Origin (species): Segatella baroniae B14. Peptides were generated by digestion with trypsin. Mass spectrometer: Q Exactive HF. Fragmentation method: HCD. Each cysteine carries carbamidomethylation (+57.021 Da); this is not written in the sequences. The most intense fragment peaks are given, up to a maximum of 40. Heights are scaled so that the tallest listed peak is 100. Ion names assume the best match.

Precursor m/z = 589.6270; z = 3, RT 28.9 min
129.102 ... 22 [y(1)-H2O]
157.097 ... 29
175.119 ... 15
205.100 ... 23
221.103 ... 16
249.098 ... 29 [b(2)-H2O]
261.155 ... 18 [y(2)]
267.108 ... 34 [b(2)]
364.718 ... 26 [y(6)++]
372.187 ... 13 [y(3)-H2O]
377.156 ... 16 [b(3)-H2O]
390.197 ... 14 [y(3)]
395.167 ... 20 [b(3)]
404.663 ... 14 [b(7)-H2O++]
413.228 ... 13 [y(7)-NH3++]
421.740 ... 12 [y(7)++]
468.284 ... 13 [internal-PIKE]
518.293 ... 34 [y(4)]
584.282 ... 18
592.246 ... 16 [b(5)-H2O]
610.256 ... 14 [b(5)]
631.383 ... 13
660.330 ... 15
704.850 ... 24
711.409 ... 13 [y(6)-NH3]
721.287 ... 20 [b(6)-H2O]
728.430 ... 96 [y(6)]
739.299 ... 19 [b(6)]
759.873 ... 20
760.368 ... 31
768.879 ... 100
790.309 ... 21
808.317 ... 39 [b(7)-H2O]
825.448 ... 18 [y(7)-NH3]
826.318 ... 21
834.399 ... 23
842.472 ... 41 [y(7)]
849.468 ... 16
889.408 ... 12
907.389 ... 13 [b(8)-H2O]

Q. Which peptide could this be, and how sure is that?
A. EHQSQESVNPIKENK - high, 99%